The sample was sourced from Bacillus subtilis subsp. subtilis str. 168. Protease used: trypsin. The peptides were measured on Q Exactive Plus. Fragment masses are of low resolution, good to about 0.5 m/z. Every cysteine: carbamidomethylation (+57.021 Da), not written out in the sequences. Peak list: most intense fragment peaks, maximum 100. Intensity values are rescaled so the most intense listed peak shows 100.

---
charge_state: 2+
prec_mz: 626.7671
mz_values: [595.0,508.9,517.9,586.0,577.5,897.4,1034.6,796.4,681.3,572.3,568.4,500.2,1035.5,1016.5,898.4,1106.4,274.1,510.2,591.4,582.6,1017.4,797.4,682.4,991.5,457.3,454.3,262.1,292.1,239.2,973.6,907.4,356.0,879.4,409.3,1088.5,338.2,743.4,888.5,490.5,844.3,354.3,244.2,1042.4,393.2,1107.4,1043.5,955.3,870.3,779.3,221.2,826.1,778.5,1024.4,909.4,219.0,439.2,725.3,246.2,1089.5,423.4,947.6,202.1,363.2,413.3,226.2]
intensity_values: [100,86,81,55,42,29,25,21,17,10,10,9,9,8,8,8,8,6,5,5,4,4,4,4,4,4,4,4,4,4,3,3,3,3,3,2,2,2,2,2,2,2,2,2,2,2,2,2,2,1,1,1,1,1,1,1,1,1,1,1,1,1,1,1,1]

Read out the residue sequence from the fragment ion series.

The 2+ precursor ion, m/z 626.7671, has neutral mass 1251.520 Da.

y ions, from the C-terminus, starting at water plus a proton (19.018):
y2 262.1: +243.1 = a gap that fits D + K/Q, or E + N, or G + W, or R + S (order open)
y3 409.3: +147.2 = F
y4 510.2: +100.9 = T
y6 681.3: +171.1 = a gap that fits G + N (order open)
y7 796.4: +115.1 = D
y8 897.4: +101.0 = T
y9 1034.6: +137.2 = H
The whole peptide (MH+) lies 217.9 above the last y ion, matching a gap that fits A + F, or A + M(+15.99), or M + S (order open)

b ions, from the N-terminus, starting at a proton (1.007):
b? 356.0: +355.0 = an open gap
b? 457.3: +101.3 = T
b? 572.3: +115.0 = D
b? 743.4: +171.1 = a gap that fits G + N (order open)
b? 844.3: +100.9 = T
b? 991.5: +147.2 = F
b? 1106.4: +114.9 = D
Step from the last b ion to MH+ less water: 128.1 = K/Q

That gives [217.9]HTD[171.1]TFD(K/Q); these steps do not settle the rest.

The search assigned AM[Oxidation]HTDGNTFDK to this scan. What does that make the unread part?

- AM[Oxidation]: calculated 218.073, observed 217.9
- GN: calculated 171.064, observed 171.1
Calculated mass 1251.519 Da; observed 1251.520 Da.

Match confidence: 99%
Fragment annotation: 262.1 y2+; 338.2 b3-H2O+; 356.0 b3+; 409.3 y3+; 457.3 b4+; 508.9 y9-H2O++; 510.2 y4+; 517.9 y9++; 572.3 b5+; 591.4 y10++; 681.3 y6+; 682.4 y6+ isotope; 743.4 b7+; 796.4 y7+; 797.4 y7+ isotope; 844.3 b8+; 879.4 y8-H2O+; 897.4 y8+; 898.4 y8+ isotope; 991.5 b9+; 1016.5 y9-H2O+; 1034.6 y9+; 1035.5 y9+ isotope; 1088.5 b10-H2O+; 1106.4 b10+; 1107.4 b10+ isotope